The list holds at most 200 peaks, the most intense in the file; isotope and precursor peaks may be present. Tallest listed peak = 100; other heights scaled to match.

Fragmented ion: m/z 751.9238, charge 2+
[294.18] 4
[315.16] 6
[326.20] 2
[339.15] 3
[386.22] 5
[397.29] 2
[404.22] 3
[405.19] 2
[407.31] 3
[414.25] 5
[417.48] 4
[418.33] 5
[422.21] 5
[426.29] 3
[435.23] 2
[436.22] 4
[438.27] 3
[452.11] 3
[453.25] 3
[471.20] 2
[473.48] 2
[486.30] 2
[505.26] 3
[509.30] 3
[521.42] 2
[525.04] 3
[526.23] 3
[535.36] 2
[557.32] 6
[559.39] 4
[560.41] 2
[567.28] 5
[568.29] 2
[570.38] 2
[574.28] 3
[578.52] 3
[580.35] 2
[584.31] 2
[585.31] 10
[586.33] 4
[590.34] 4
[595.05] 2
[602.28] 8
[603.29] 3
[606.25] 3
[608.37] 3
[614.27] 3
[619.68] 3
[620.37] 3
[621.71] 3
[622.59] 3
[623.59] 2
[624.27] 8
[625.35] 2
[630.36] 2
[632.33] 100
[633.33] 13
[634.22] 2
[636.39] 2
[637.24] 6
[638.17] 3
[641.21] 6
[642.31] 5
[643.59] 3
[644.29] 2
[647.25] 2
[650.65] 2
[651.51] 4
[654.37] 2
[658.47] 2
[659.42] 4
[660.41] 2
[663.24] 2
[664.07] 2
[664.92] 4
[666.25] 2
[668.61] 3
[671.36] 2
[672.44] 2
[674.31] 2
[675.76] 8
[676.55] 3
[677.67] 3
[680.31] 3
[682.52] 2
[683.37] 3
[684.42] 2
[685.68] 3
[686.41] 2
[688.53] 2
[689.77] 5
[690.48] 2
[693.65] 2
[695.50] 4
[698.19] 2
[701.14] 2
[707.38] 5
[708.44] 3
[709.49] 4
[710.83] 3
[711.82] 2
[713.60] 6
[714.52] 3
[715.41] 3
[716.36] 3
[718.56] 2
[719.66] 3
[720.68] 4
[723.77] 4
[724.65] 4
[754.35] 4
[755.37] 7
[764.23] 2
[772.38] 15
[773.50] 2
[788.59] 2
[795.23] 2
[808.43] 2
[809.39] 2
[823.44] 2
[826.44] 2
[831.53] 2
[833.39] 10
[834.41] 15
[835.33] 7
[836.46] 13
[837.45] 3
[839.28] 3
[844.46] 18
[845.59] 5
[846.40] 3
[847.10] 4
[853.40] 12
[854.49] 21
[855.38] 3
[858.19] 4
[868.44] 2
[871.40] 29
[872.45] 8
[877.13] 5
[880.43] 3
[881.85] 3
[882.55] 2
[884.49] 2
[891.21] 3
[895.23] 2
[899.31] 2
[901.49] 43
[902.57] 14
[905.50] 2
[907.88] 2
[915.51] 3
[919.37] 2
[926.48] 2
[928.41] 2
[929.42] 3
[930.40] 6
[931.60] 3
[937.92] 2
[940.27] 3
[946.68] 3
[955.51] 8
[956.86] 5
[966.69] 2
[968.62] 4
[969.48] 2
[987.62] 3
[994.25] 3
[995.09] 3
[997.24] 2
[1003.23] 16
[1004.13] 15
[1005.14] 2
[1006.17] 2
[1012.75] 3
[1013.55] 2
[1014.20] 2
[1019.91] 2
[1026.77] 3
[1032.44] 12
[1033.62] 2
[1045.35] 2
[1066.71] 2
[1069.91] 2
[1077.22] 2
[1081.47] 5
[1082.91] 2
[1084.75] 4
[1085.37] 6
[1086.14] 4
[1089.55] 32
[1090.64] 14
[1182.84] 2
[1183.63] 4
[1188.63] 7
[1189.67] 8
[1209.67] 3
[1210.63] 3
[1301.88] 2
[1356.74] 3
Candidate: SNLVGMGIVPLQFK
Certainty: uncertain, 55%
Lower-ranked matches: SNLVGMGVIPLQFK - outside chance, 20%; none of these - outside chance, 25%
Assignments (top candidate):
y2 294.18
b3 315.16
a4 386.22
y3-H2O 404.22
b4 414.25
y3 422.21
b5 471.20
y4 535.36
a6 574.28
b6-H2O 584.31
b6-NH3 585.31
b6-NH3 13C 586.33
b6 602.28
b6 13C 603.29
y5 632.33
y5 13C 633.33
b7-H2O 641.21
b8-H2O 754.35
b8 772.38
b8 13C 773.50
y7 844.46
y7 13C 845.59
b9-H2O 853.40
b9-NH3 854.49
b9-NH3 13C 855.38
b9 871.40
b9 13C 872.45
y8 901.49
y8 13C 902.57
y9 1032.44
y9 13C 1033.62
b11 1081.47
y10 1089.55
y10 13C 1090.64
y11 1188.63
b12 1209.67
b13 1356.74

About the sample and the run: Late-log promastigotes were incubated 16 h in serum-free BHT. The supernatant was filtered and ultracentrifuged at 100,000 x g. The pellet was concentrated by short SDS-PAGE, in-gel trypsin digested, desalted on C18, and analysed by reversed-phase LC-MS/MS on an LTQ Orbitrap Velos. Conditions of this sample: organism: Lotmaria passim; material: extracellular polymeric substances with extracellular vesicles from promastigotes; time: late-log phase; extract: 100,000 x g ultracentrifugation pellet, in-gel trypsin digest. Enzyme used for proteolysis: trypsin. MS instrument: LTQ Orbitrap Velos | fragmentation: CID. Fragments were measured at unit resolution, so match them within 0.5 m/z.